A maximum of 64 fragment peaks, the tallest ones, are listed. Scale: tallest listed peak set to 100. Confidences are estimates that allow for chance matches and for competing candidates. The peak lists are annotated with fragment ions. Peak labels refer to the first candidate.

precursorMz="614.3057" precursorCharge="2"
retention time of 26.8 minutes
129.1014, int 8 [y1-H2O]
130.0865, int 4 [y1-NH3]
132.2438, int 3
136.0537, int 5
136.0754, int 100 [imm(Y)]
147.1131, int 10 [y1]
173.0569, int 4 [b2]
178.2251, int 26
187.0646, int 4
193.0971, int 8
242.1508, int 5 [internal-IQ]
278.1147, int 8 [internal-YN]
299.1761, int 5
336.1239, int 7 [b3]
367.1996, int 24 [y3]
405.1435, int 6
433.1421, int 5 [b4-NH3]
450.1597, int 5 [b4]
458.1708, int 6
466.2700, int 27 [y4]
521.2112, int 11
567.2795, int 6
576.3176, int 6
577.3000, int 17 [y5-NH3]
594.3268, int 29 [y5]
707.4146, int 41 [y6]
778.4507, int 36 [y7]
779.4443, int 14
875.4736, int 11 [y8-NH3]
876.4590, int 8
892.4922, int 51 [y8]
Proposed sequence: DGYNAIQVGYK (0.99)
Modifications: none; Monoisotopic mass: 1226.5932 Da; Error: +3.0 ppm; Intensity explained: 78%; Bonds covered: 8 of 10; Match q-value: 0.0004; Residues whose order the peaks leave open: D1-G2, G9-Y10

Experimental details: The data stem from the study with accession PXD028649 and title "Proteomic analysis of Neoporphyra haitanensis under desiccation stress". Organism: Pyropia haitanensis. Sample details: material: thalli; treatment: hydrated (control). The protein sample was treated with trypsin for digestion. Run on Orbitrap Fusion Lumos, fragmented with HCD.